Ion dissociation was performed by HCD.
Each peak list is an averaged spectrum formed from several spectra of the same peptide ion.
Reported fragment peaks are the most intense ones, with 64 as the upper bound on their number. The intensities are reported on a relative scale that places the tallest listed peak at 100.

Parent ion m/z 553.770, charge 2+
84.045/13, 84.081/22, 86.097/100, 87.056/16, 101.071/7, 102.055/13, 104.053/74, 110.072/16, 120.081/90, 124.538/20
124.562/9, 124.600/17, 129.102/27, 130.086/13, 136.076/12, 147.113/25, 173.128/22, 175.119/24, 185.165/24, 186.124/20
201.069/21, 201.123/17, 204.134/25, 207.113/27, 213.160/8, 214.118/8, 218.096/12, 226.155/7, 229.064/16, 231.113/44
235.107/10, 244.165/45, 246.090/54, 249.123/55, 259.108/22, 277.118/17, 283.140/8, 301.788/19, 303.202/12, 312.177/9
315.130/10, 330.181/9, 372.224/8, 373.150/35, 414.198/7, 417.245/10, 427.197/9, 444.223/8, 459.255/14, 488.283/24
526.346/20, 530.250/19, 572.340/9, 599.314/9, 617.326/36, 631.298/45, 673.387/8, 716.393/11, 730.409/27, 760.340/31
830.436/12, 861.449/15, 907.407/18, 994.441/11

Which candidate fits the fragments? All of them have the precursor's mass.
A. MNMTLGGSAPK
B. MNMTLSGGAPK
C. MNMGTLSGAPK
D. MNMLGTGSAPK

MNMGTLSGAPK (C). Matched b and y ion counts: 6 for A, 6 for B, 9 for C and 7 for D.

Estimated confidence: 0.99
Ion assignments: 147.113 -> y1 +K, 244.165 -> y2 +P, 372.224 -> y4 +GA, 459.255 -> y5 +S, 572.340 -> y6 +L, 673.387 -> y7 +T, 730.409 -> y8 +G, 861.449 -> y9 +M, 246.090 -> b2 +MN, 129.102 -> y1-H2O, 130.086 -> y1-NH3, 226.155 -> y2-H2O, 229.064 -> b2-NH3, 218.096 -> a2, 84.081 -> imm K-NH3, 86.097 -> imm L/I, 87.056 -> imm N, 104.053 -> imm M